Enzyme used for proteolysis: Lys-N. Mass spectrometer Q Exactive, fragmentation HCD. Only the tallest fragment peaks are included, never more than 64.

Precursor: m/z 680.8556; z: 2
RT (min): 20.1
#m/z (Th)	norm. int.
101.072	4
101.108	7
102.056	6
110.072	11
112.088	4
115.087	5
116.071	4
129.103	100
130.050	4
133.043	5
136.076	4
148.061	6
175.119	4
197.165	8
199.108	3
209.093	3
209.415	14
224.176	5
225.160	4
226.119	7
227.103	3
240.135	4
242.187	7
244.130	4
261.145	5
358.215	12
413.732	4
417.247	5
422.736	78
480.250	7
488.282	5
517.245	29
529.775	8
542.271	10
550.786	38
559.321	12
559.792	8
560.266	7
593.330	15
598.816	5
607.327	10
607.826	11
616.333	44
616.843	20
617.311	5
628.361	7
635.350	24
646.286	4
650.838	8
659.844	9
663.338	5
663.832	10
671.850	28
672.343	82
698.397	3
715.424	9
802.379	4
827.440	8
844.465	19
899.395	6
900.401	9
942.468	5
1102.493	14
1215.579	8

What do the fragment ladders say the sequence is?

In neutral form, the 2+ precursor at m/z 680.8556 has a mass of 1359.697 Da.

Take water plus a proton (19.018) as the start and read the y series from the C-terminus:
y1 148.061: +129.043 = E
y2 261.145: +113.084 = L/I
y3 417.247: +156.102 = R
y4 488.282: +71.035 = A
y5 559.321: +71.039 = A
y6 715.424: +156.103 = R
y7 844.465: +129.041 = E
Between the last y ion and the whole peptide (MH+): 516.24 = a gap (residues unknown)

The b series goes from the N-terminus, and its starting value is a proton (1.007):
b2 242.187: +241.180 = possibly K + L/I (order not shown)
b4 517.245: +275.058 = possibly C(+57.02) + D (order not shown)
b5 646.286: +129.041 = E

What the steps support is {241.180}{275.058}ERAARLE; they leave the rest open. Read L as L or I.

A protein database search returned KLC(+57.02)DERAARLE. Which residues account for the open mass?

KL weighs 241.179, for the gap of 241.180.
C(+57.02)D weighs 275.058, for the gap of 275.058.
Total: 1359.693 Da calculated, 1359.697 Da from the precursor.

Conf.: almost certain
Peak labels: 148.061 = y1 +E | 261.145 = y2 +L | 417.247 = y3 +R | 488.282 = y4 +A | 559.321 = y5 +A | 715.424 = y6 +R | 358.215 = y6(2+) | 844.465 = y7 +E | 422.736 = y7(2+) | 480.250 = y8(2+) +D | 560.266 = y9(2+) +C(+57.02) | 242.187 = b2 +KL | 517.245 = b4 +C(+57.02)D | 646.286 = b5 +E | 550.786 = b9(2+) | 607.327 = b10(2+) +L | 130.050 = y1-H2O | 698.397 = y6-NH3 | 827.440 = y7-NH3 | 413.732 = y7-H2O(2+) | 942.468 = y8-NH3 | 1102.493 = y9-NH3 | 1215.579 = y10-NH3 | 224.176 = b2-H2O | 225.160 = b2-NH3 | 542.271 = b9-NH3(2+) | 598.816 = b10-NH3(2+) | 101.108 = a1 | 671.850 = p-H2O(2+) | 672.343 = p-NH3(2+) | 102.056 = immonium E | 112.088 = immonium R-NH3 | 133.043 = immonium C(cam) | 607.826 = b10(2+) 13C